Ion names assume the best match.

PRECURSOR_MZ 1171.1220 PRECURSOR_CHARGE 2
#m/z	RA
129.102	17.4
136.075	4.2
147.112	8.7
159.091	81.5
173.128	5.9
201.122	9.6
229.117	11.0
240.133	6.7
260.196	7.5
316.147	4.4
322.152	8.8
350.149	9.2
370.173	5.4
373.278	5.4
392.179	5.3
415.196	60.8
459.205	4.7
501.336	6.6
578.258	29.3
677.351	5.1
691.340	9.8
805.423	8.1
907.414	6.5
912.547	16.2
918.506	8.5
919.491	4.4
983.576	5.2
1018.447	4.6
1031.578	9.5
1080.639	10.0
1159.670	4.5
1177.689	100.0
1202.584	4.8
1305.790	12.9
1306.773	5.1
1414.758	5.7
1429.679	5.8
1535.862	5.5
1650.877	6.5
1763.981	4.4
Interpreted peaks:
y1-H2O: 129.102
immonium Y: 136.075
y1: 147.112
immonium W: 159.091
a2: 201.122
b2: 229.117
y2: 260.196
WY-CO internal: 322.152
WY internal: 350.149
y3: 373.278
YLD internal: 392.179
b3: 415.196
LDTE internal: 459.205
y4: 501.336
b4: 578.258
b5: 691.340
b7: 907.414
y8: 912.547
y9: 983.576
b8-H2O: 1018.447
y10: 1080.639
y11-H2O: 1159.670
y11: 1177.689
y12: 1305.790
b12: 1429.679
y14: 1535.862
y16: 1763.981
Leading candidate: DLWYLDTEKPPAPSQVQLIK - 99%
Mods: none | Explained intensity: 85% | Cleavages seen: 15 of 19 | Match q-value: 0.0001 | Source protein: Host cell factor 2 (Hcfc2, Q9D968) | Location: 348-367 | Taxon: Mus musculus | Residues whose order the peaks leave open: D1-L2, P13-V16

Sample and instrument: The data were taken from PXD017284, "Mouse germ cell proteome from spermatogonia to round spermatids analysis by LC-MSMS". Origin (species): Mus musculus. Conditions of this sample: material: male germ cells; fraction: fraction 3. Proteins were cut into peptides with trypsin. Acquisition: HCD on Q Exactive HF.